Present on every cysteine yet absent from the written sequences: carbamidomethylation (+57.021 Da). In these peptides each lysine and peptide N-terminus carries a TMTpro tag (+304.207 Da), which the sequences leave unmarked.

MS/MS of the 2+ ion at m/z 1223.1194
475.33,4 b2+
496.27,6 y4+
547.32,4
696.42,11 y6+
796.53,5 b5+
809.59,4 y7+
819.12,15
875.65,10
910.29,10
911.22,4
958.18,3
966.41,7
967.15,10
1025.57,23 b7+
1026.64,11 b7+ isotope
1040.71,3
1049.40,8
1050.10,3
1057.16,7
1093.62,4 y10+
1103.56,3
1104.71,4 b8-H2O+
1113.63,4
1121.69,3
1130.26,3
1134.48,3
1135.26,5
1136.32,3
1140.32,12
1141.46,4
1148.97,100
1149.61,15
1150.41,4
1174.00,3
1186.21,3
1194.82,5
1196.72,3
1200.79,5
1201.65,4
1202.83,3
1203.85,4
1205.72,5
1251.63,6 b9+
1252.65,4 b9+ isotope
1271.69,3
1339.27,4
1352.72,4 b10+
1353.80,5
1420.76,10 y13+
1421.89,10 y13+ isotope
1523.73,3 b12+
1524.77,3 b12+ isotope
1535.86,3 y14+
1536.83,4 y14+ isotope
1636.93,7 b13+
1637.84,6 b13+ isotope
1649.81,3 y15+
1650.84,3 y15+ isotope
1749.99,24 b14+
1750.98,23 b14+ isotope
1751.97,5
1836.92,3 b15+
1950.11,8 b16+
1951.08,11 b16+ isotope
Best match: AVTGYNDPETGNIISLFQAM 99%
Chemical formula: C102[13C]7H170N24[15N]2O35S
Calculated monoisotopic mass: 2444.2218 Da
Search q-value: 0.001
Taxon: Homo sapiens

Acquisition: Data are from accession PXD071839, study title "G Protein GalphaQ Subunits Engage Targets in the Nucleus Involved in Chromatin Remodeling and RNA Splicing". The sample was obtained from Homo sapiens. Proximity labeling screen to identify signaling partners of the G protein alpha subunit Galphaq in HEK293A cells using TurboID fused to wild-type or constitutively active (Q209L) Galphaq, with a plasma membrane-targeted TurboID-CaaX as a non-specific control, each in triplicate. Biotinylated proteins were captured by streptavidin and quantified by TMT10plex multiplexed LC-MS/MS. Conditions of this sample: strain: HEK293A; material: cells; extract: streptavidin pulldown of biotinylated proteins; multiplexed conditions: Galphaq(Q209L)-TurboID, Galphaq(wild type)-TurboID, TurboID-CaaX control. Proteins were digested with trypsin. Run on Orbitrap Fusion, fragmented with CID. Fragment m/z values are accurate only to about 0.5.